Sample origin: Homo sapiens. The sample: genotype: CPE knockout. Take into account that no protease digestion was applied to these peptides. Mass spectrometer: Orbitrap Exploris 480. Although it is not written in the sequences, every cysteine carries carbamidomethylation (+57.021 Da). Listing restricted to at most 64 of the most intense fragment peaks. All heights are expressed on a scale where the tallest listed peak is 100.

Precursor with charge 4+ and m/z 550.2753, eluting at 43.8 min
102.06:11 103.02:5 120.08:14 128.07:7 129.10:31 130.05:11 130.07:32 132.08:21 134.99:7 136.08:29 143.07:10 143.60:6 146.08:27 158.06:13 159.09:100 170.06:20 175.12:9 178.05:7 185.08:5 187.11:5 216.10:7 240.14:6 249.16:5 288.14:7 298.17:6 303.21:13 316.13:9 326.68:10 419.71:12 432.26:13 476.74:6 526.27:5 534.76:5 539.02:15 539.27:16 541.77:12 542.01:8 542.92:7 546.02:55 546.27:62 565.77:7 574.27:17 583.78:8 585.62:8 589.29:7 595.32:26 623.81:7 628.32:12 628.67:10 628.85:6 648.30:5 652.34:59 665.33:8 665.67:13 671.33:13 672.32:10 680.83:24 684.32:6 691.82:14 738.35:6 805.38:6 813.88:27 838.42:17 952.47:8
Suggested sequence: WEKKPFSEDVNWGYEKR
Assignment confidence: 0.99
Could also be: none
Modified residues: none
Mass error: +5.8 ppm
Share of listed intensity explained: 66%
Cleavages seen: 15 of 16
Protein match: Secretogranin-1 (CHGB, P05060)
Location: 571-587
Residues the ladder does not order: P5-F6
Explained peaks: y1 = 175.12, y2 = 303.21, y3 = 432.26, y4 = 595.32, y4(2+) = 298.17, y5 = 652.34, y5(2+) = 326.68, y6 = 838.42, y6(2+) = 419.71, y7 = 952.47, y7(2+) = 476.74, y8(2+) = 526.27, y9(2+) = 583.78, y10(2+) = 648.30, y11(2+) = 691.82, y13(2+) = 813.88, y13(3+) = 542.92, y14(3+) = 585.62, y15(3+) = 628.32, y16(3+) = 671.33, b2 = 316.13, b9(2+) = 574.27, b10(2+) = 623.81, b11(2+) = 680.83, y2-NH3(2+) = 143.60, y13-NH3(2+) = 805.38, b9-NH3(2+) = 565.77, b11-NH3(2+) = 672.32, a2 = 288.14, precursor-NH3(4+) = 546.02, imm E = 102.06, imm F = 120.08, imm Y = 136.08, imm W = 159.09, precursor-NH3(4+)+i = 546.27